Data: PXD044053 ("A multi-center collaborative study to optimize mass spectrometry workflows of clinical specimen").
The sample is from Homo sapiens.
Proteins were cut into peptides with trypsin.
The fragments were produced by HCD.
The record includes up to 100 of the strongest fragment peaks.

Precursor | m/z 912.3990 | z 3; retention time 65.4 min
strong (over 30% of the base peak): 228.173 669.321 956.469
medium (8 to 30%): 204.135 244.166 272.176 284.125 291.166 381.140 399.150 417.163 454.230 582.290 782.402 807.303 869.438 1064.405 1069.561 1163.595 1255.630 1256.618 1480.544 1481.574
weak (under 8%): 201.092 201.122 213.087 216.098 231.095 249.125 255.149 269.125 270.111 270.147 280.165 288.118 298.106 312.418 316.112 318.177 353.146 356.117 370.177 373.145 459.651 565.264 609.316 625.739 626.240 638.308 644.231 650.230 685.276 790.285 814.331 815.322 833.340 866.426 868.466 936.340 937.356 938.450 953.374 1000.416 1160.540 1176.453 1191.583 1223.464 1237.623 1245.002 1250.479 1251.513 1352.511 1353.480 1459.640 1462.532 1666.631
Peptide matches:
#1 EGETPGNFM[Oxidation]EDEQWLSSISQYSGK | 99%
Molecular formula: C117H171N29O45S; Monoisotopic mass: 2734.1705 Da; Bond coverage: 15 of 23; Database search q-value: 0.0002; From protein: Testican-2 (SPOCK2, Q92563); Observed mass: 2734.175 Da; Residues whose order the peaks leave open: E1-E3, P5-N7, F8-D11, G23-K24
Fragment assignments: 201.122 = internal-LS, 204.135 = y2, 216.098 = internal-SQ, 269.125 = internal-PGN, 288.118 = a3, 291.166 = y3, 298.106 = b3-H2O, 316.112 = b3, 399.150 = b4-H2O, 417.163 = b4, 454.230 = y4, 565.264 = y5-NH3, 582.290 = y5, 669.321 = y6, 685.276 = b7, 782.402 = y7, 814.331 = b8-H2O, 815.322 = b8-NH3, 869.438 = y8, 938.450 = y9-H2O, 956.469 = y9, 1069.561 = y10, 1223.464 = b11, 1237.623 = y11-H2O, 1255.630 = y11, 1352.511 = b12, 1462.532 = b13-H2O, 1480.544 = b13, 1666.631 = b14